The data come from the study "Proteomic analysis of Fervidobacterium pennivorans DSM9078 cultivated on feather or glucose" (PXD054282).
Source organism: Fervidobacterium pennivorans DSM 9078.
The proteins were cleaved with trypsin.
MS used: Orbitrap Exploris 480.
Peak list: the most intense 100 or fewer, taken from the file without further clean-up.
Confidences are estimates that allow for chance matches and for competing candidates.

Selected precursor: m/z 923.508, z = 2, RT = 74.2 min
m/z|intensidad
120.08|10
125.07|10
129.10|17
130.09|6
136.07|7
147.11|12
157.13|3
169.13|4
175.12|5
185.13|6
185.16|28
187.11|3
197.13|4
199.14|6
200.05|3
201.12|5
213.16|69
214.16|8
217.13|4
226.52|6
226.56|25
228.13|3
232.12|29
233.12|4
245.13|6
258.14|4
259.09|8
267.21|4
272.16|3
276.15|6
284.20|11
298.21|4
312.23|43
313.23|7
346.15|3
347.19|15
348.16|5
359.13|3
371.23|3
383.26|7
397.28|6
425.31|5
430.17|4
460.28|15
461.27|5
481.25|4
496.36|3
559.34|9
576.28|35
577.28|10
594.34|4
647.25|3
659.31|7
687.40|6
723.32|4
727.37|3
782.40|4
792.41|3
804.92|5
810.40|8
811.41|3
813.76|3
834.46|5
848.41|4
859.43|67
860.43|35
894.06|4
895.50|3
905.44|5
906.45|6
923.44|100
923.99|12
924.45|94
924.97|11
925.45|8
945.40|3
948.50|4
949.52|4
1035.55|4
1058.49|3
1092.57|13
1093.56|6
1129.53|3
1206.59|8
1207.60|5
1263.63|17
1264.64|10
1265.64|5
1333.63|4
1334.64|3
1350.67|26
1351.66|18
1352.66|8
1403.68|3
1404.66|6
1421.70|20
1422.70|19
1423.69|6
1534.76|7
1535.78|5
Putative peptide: IVVLASGNGSNFQVLAEK
Probability correct: 99%
PTMs: none; Intensity explained: 42%; Bonds covered: 16 of 17; Protein match: Phosphoribosylglycinamide formyltransferase (purN, H9UES1); Protein positions: 12-29; Precursor neutral mass: 1845.001 Da; Termini: one end was not made by the enzyme; Residues the ladder does not order: I1-V2
What each peak is:
  213.16 b2
  312.23 b3
  185.16 a2
  1350.67 y13
  1421.70 y14
  1422.70 y14 isotope
  1263.63 y12
  129.10 y1-18
  347.19 y3
  460.28 y4
  1092.57 y10
  147.11 y1
  284.20 VLA internal
  1264.64 y12 isotope
  120.08 imm(F)
  559.34 y5
  1206.59 y11
  214.16 b2 isotope
  1534.76 y15
  383.26 VVLA internal
  313.23 b3 isotope
  276.15 y2
  1423.69 y14 2nd isotope
  199.14 VV internal
  687.40 y6
  185.13 LA internal
  1404.66 y14-17
  130.09 y1-17
  425.31 b4
  834.46 y7
  1207.60 y11 isotope
  1265.64 y12 2nd isotope
  1333.63 y13-17
  258.14 y2-18
  948.50 y8
  1035.55 y9
  272.16 LAS internal
  157.13 LA-28 internal
  1403.68 y14-18
  228.13 QV internal
  496.36 b5
  371.23 VLAS internal
  1334.64 y13-17 isotope